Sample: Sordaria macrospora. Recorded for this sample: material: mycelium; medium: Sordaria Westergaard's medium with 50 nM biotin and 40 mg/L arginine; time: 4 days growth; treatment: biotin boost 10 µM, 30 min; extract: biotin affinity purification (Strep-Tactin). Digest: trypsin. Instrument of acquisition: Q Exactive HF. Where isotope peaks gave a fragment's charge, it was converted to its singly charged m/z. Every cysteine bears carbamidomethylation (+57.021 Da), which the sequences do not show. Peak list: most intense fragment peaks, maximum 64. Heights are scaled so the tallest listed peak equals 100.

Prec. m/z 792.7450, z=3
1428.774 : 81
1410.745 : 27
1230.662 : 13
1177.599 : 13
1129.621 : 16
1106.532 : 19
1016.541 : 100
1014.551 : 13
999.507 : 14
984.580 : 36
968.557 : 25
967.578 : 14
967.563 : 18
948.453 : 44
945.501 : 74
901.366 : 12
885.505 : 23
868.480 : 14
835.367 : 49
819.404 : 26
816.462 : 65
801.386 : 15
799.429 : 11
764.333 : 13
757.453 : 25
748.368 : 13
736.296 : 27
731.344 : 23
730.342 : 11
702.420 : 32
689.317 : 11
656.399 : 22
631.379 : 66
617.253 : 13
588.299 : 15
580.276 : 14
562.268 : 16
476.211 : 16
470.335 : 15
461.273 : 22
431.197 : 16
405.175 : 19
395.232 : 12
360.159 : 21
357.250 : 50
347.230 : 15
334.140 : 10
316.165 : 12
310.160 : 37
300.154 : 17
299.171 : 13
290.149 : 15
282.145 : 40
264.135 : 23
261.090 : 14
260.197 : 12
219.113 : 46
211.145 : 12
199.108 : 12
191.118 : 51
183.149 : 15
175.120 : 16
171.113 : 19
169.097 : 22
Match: AFADAMEVIPTTLAENAGLNSIK
Match confidence: very strong
Other possibilities: none found
Elemental formula: C104H170N26O35S; Observed mass: 2375.213 Da; Order not fixed by the main ion series: A1-F2, M6-E7, P10-T11, G18-L19, I22-K23
Interpreted peaks: 260.197 -> y2+; 347.230 -> y3+; 461.273 -> y4+; 631.379 -> y6+; 702.420 -> y7+; 816.462 -> y8+; 945.501 -> y9+; 1016.541 -> y10+; 1129.621 -> y11+; 1230.662 -> y12+; 1428.774 -> y14+; 219.113 -> b2+; 290.149 -> b3+; 405.175 -> b4+; 476.211 -> b5+; 736.296 -> b7+; 835.367 -> b8+; 948.453 -> b9+; 799.429 -> y8-NH3+; 999.507 -> y10-NH3+; 1410.745 -> y14-H2O+; 191.118 -> a2+; 171.113 -> internal GL; 183.149 -> internal IP-CO; 199.108 -> internal PT; 211.145 -> internal IP; 261.090 -> internal ME; 282.145 -> internal PTT-H2O; 300.154 -> internal PTT; 334.140 -> internal FAD; 360.159 -> internal MEV; 431.197 -> internal AMEV